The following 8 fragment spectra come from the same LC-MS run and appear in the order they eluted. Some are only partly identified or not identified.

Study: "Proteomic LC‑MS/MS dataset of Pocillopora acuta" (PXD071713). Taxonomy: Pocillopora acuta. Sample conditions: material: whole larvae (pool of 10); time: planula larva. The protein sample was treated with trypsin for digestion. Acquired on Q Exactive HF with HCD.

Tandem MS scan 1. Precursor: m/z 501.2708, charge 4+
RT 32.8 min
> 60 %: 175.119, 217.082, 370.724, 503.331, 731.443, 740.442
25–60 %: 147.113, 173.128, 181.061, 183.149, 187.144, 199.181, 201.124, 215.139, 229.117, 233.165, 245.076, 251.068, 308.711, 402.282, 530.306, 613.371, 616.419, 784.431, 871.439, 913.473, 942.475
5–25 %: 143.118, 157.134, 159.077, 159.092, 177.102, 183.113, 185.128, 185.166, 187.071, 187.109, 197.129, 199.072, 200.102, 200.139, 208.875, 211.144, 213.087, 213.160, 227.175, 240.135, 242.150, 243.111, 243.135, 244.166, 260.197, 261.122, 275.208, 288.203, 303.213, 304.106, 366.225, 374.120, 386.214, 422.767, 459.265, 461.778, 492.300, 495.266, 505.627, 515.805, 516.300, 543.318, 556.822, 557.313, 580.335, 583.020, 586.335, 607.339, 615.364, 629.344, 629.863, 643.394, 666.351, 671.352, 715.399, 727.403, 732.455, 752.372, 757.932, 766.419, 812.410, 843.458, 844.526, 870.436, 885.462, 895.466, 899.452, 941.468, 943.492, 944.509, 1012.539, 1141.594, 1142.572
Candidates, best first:
1. DEEINRLTGEIDITVKR as its M+1 isotope	99%
Chemical formula: C84H145N25O31
Residues whose order the peaks leave open: N5-L7, G9-E10
Fragment assignments:
y1 +R: 175.119
y2 +K: 303.213
y3 +V: 402.282
y4 +T: 503.331
y5 +I: 616.419
y5^2: 308.711
y6 +D: 731.443
y6^2: 366.225
y7 +I: 844.526
y7^2: 422.767
y9^2 +GE: 515.805
y13^2: 757.932
y13^3: 505.627
y14^3 +I: 543.318
y15^3 +E: 586.335
y16^3 +E: 629.344
b2 +DE: 245.076
b3 +E: 374.120
b7: 870.436
y10-18^2: 557.313
a2: 217.082
b7 iso1: 871.439

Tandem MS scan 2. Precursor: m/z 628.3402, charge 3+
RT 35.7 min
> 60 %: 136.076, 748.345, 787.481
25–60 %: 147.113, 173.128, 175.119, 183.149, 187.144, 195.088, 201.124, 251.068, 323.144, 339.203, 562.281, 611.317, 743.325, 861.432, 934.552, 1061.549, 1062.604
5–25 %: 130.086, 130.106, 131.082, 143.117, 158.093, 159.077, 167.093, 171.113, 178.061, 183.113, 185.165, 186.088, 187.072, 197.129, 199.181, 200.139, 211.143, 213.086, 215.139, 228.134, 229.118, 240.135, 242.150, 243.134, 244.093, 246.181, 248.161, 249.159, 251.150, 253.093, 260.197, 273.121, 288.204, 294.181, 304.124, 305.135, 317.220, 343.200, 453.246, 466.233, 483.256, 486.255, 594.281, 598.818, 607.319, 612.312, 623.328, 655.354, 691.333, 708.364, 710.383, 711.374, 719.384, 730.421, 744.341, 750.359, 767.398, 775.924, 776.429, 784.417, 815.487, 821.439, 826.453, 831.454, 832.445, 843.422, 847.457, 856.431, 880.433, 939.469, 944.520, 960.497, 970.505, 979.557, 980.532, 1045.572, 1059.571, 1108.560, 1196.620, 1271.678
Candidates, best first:
1. SANPLQPITVIGEGQETK as its M+1 isotope	99%
Chemical formula: C81H136N22O29
Residues whose order the peaks leave open: S1-A2, P4-L5, G14-E16
Fragment assignments:
y1 +K: 147.113
y2 +T: 248.161
y5 +GQE: 562.281
y6 +E: 691.333
y7 +G: 748.345
y8 +I: 861.432
y9 +V: 960.497
y10 +T: 1061.549
y12 +PI: 1271.678
b2 +SA: 159.077
b3 +N: 273.121
b5 +PL: 483.256
b6 +Q: 611.317
b7 +P: 708.364
b8 +I: 821.439
y1-17: 130.086
y8-18: 843.422
b5-17: 466.233
b6-17: 594.281
a2: 131.082
internal GEG: 244.093
internal PLQ: 339.203
internal NPLQ: 453.246

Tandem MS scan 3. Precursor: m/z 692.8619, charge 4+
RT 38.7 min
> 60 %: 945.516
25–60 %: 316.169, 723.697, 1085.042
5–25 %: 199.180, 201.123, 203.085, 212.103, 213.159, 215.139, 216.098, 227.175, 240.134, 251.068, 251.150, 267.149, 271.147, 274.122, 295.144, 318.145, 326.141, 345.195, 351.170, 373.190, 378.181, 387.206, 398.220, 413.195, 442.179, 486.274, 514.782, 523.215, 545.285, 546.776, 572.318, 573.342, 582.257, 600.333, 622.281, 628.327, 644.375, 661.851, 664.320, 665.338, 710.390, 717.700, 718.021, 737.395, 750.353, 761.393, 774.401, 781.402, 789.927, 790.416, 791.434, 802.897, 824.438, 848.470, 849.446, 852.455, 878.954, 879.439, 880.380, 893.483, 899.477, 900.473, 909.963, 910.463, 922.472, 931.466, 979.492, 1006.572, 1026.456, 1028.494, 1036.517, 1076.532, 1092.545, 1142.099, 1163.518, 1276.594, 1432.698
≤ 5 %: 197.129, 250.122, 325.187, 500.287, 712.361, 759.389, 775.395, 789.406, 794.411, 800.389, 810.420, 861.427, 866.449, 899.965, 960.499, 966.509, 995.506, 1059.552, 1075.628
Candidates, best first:
1. AVCVLLPNNSPVKGVIHFEQVGDTCK as its M+1 isotope	90%
Fragment assignments:
y2 +CK: 250.122
y3 +T: 351.170
y5 +GD: 523.215
y6 +V: 622.281
y7 +Q: 750.353
y9 +FE: 1026.456
y10 +H: 1163.518
y10^2: 582.257
y11 +I: 1276.594
y13 +GV: 1432.698
y16^2 +PVK: 878.954
y17^2 +S: 922.472
y18^2 +N: 979.492
y19^2 +N: 1036.517
y20^2 +P: 1085.042
y20^3: 723.697
y21^3 +L: 761.393
y24^3 +CVL: 866.449
y25^3 +V: 899.477
b3 +AVC: 274.122
b4 +V: 373.190
b5 +L: 486.274
y20-17^2: 1076.532
a4: 345.195
internal CVL: 316.169
internal LPN: 325.187
internal IHF: 398.220

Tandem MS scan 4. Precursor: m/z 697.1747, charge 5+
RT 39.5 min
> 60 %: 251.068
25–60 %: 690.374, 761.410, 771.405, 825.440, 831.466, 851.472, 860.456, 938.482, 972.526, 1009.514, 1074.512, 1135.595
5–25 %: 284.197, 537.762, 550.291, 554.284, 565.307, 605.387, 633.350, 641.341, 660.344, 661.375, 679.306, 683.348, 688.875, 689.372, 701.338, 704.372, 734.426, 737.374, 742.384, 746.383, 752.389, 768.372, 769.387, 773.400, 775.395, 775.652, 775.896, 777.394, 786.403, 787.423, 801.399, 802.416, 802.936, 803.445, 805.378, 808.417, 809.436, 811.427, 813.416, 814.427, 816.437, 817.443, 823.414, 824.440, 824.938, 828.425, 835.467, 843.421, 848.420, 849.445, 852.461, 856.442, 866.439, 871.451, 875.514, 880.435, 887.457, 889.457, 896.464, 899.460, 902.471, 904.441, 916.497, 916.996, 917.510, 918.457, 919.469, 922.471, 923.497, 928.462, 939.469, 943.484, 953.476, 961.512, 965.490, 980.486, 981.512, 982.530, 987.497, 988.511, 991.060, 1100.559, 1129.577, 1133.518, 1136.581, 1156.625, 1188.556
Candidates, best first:
1. AIVVHGGQLKDVSSEQLDDILKYHTEIVFAR as its M+1 isotope	85%
Chemical formula: C156H250N42O48
Residues whose order the peaks leave open: A1-V3, V4-L9, K10-Q16, D19-I20, L21-K22, I27-R31
Fragment assignments:
y5: 605.387
y6 +E: 734.426
y7 +T: 835.467
y8 +H: 972.526
y9 +Y: 1135.595
y11^2 +LK: 688.875
y13^2 +DI: 802.936
y14^2 +D: 860.456
y15^2 +L: 916.996
b3 +AIV: 284.197
b9: 875.514
b16^2: 824.938
b16^3: 550.291
b25^3: 916.497
y7-18: 817.443
b15-17^2: 752.389
b16-17^2: 816.437
b19-18^2: 987.497
y11^2 iso1: 689.372
y13^2 iso1: 803.445
b16^2 iso1: 825.440

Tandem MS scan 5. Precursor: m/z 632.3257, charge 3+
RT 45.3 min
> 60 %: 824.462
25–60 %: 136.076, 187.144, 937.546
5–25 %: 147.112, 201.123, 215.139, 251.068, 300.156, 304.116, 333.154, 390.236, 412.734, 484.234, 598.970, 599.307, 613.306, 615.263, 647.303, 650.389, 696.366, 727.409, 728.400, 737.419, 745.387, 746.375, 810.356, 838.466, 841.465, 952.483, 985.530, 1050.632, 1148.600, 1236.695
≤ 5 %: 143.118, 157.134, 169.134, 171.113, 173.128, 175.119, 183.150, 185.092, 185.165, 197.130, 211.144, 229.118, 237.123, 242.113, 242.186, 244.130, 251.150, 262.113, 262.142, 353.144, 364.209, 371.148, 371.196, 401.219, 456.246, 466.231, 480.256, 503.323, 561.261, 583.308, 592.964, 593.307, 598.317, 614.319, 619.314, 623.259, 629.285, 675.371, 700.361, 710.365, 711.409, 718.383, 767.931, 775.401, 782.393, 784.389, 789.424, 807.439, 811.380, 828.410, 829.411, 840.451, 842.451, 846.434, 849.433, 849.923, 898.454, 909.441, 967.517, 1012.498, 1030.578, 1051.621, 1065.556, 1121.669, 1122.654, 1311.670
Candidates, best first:
1. VPGSELYYFTSFLKDK as its M+1 isotope	99%
Chemical formula: C91H132N18O26
Residues whose order the peaks leave open: G3-L6
Fragment assignments:
y1 +K: 147.112
y2 +D: 262.142
y3 +K: 390.236
y4 +L: 503.323
y5 +F: 650.389
y6 +S: 737.419
y7 +T: 838.466
y8 +F: 985.530
y9 +Y: 1148.600
y10 +Y: 1311.670
y14^2: 849.433
y15^3 +P: 598.970
b2 +VP: 197.130
b6: 583.308
b7 +Y: 746.375
b8 +Y: 909.441
y2-18: 244.130
y8-18: 967.517
a2: 169.134
a7: 718.383
internal PGS: 242.113
internal PGSELY: 647.303
immonium Y: 136.076
y15^3 iso1: 599.307

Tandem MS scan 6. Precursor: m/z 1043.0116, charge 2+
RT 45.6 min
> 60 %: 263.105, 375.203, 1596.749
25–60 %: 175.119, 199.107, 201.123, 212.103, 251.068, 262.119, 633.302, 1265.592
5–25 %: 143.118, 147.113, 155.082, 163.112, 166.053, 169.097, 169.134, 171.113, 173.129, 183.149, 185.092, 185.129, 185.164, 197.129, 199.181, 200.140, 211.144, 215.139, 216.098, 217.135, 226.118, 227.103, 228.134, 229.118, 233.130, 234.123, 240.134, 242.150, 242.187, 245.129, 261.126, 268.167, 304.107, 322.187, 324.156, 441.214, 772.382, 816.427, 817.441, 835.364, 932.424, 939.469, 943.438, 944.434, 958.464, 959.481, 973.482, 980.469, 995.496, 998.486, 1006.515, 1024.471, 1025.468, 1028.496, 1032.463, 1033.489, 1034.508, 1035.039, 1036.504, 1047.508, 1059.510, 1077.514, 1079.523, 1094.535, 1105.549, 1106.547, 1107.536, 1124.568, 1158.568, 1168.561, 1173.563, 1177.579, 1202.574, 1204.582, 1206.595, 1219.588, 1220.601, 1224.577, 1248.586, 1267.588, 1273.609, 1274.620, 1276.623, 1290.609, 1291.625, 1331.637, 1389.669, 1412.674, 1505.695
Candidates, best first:
1. NFILPSFPPQTQYNDFR as its M+1 isotope	99%
Chemical formula: C98H138N24O27
Residues whose order the peaks leave open: N1-F2, P5-S6, P8-Q10, T11-D15
Fragment assignments:
y1 +R: 175.119
y2 +F: 322.187
y7: 943.438
y10 +PPQ: 1265.592
y10^2: 633.302
y11 +F: 1412.674
y13 +PS: 1596.749
b2 +NF: 262.119
b3 +I: 375.203
b10-17: 1124.568
a2: 234.123
y7 iso1: 944.434

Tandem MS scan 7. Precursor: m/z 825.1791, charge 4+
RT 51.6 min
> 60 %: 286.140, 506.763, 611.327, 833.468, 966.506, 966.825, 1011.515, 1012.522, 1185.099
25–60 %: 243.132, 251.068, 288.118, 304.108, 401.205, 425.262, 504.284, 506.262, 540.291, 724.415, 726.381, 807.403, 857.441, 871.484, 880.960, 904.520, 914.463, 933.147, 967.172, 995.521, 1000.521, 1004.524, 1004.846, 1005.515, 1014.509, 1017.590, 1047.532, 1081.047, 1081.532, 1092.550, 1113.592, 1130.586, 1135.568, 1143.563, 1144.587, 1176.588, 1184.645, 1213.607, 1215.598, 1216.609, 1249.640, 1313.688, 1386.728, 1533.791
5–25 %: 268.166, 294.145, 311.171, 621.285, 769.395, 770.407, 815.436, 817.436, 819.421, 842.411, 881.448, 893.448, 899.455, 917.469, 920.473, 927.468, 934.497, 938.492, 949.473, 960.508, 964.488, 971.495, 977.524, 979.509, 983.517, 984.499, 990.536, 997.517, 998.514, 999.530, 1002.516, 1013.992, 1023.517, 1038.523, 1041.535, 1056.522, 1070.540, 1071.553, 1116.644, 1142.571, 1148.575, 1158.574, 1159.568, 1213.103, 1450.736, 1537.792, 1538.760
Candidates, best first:
1. GVEITGEIKPEYSEILSHEALEFLADLHR as its M+2 isotope	99%
Chemical formula: C148H231N37O48
Residues whose order the peaks leave open: G1-E3, T5-K9, P10-L16, H28-R29
Fragment assignments:
y3 +LHR: 425.262
y4 +D: 540.291
y5 +A: 611.327
y6 +L: 724.415
y7 +F: 871.484
y8 +E: 1000.521
y9 +L: 1113.592
y10 +A: 1184.645
y11 +E: 1313.688
y12 +H: 1450.736
y13 +S: 1537.792
y13^2: 769.395
y20^2: 1185.099
y25^3: 966.506
b3 +GVE: 286.140
b19^2: 1056.522
b21^2 +AL: 1148.575
b22^2 +E: 1213.103
b27^3: 995.521
y14-17^2: 817.436
y16-17^2: 938.492
y20-17^2: 1176.588
b17-18^2: 914.463
b19-18^2: 1047.532
internal TGE: 288.118
internal EITG: 401.205
b22^2 iso1: 1213.607

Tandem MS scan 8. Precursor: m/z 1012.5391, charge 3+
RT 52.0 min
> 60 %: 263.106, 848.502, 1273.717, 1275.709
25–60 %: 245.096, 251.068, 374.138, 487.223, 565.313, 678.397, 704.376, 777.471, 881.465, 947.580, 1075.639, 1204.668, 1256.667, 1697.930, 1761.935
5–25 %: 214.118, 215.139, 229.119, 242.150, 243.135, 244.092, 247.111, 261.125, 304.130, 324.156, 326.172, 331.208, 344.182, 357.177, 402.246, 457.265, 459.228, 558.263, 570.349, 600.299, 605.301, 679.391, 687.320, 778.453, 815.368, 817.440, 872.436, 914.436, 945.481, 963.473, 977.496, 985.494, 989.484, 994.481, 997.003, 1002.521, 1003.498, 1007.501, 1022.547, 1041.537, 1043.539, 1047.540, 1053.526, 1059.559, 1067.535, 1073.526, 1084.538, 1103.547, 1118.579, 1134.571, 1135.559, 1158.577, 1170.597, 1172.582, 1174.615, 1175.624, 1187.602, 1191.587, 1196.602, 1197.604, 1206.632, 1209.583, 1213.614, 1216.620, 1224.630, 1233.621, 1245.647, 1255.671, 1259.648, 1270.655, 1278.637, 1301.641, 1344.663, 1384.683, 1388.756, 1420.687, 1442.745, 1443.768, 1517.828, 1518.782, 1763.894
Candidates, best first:
1. LTELLKQGQ[+0.9840]YVPM[+15.9949]EIAEQVAVIYAGVR	45%
2. LTELLKQ[+0.9840]GQYVPM[+15.9949]EIAEQVAVIYAGVR	30%
3. LTELLKQGQYVPM[+15.9949]EIAEQVAVIYAGVR as its M+1 isotope	15%
Fragment assignments, assuming the first:
y3 +GVR: 331.208
y4 +A: 402.246
y5 +Y: 565.313
y6 +I: 678.397
y7 +V: 777.471
y8 +A: 848.502
y9 +V: 947.580
y10 +Q: 1075.639
y11 +E: 1204.668
y12 +A: 1275.709
y14 +EI: 1517.828
y16 +PM[+15.9949]: 1761.935
y16^2: 881.465
y22^2: 1233.621
b2 +LT: 215.139
b3 +E: 344.182
b4 +L: 457.265
b5 +L: 570.349
b10: 1175.624
b13 +VPM[+15.9949]: 1518.782
y16-64: 1697.930
y22-18^2: 1224.630
b3-18: 326.172
b11-18: 1256.667
b15-17^2: 872.436
b21-18^2: 1170.597
internal EQV: 357.177
internal PM[+15.9949]E: 374.138
internal PM[+15.9949]EI: 487.223
internal PM[+15.9949]EIA: 558.263